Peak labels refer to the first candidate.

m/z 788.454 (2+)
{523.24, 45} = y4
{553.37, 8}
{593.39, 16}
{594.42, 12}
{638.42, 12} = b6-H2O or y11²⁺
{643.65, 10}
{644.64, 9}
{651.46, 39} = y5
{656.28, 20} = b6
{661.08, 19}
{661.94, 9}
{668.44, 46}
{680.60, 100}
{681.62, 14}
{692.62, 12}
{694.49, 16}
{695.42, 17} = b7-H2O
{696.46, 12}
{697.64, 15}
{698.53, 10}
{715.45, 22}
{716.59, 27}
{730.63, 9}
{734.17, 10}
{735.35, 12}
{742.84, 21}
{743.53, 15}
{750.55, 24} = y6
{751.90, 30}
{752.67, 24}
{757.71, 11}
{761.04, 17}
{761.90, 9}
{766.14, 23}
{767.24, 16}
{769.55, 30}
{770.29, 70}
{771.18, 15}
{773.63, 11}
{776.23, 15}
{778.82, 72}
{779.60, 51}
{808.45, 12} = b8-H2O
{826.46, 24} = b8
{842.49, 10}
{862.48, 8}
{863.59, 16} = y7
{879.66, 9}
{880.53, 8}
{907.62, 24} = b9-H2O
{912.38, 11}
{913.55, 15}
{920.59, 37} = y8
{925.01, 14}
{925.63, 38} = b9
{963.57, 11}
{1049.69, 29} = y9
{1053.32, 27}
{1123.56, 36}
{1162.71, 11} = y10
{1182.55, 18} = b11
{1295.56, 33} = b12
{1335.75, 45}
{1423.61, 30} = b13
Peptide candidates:
- ATQLLEGLVQELQK[Label:13C(6)], probability 99%
Mods: a heavy SILAC label on K14 | Formula: C63[13C]6H120N18O23 | Order not shown by the fragments: A1-L4

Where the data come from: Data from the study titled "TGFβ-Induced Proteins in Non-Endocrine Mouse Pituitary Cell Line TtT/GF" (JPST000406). The sample was prepared from Mus musculus. Recorded for this sample: strain: TtT/GF; material: cultured cells; silac mix: vehicle (light) and SB431542 TGFβ receptor I inhibitor (heavy); fraction: fraction 4. Protein cleavage by trypsin. Acquired on LTQ Orbitrap. Fragment m/z values are accurate only to about 0.5.